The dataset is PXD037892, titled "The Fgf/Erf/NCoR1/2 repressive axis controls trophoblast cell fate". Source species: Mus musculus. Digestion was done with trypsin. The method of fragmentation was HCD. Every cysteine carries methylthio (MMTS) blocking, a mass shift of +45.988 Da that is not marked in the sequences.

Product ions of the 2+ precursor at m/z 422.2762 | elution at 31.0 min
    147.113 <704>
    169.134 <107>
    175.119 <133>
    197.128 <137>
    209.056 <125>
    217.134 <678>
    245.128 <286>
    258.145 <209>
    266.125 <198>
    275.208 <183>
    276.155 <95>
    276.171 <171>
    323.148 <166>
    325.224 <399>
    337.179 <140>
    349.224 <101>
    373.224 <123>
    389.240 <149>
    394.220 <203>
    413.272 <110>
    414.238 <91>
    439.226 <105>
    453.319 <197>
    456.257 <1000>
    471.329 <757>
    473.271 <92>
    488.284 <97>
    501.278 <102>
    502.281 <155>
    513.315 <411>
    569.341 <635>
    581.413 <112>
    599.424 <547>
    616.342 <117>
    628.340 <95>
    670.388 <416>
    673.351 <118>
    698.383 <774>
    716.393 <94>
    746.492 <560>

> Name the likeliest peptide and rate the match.
1. PFKPVKK	0.98

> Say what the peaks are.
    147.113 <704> y1
    169.134 <107> internal PV-CO
    175.119 <133> ?
    197.128 <137> internal PV
    209.056 <125> ?
    217.134 <678> a2
    245.128 <286> b2
    258.145 <209> ?
    266.125 <198> ?
    275.208 <183> y2
    276.155 <95> ?
    276.171 <171> b5-H2O²⁺
    323.148 <166> ?
    325.224 <399> internal KPV
    337.179 <140> ?
    349.224 <101> b6²⁺
    373.224 <123> b3
    389.240 <149> ?
    394.220 <203> ?
    413.272 <110> precursor-H2O²⁺
    414.238 <91> ?
    439.226 <105> ?
    453.319 <197> y4-H2O
    456.257 <1000> ?
    471.329 <757> y4
    473.271 <92> ?
    488.284 <97> ?
    501.278 <102> ?
    502.281 <155> ?
    513.315 <411> ?
    569.341 <635> b5
    581.413 <112> ?
    599.424 <547> y5
    616.342 <117> ?
    628.340 <95> ?
    670.388 <416> ?
    673.351 <118> ?
    698.383 <774> ?
    716.393 <94> ?
    746.492 <560> y6

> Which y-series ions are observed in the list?
y1, y2, y4, y5 and y6.

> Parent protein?
DNA topoisomerase 2-alpha (Top2a, Q01320), residues 1277 to 1283.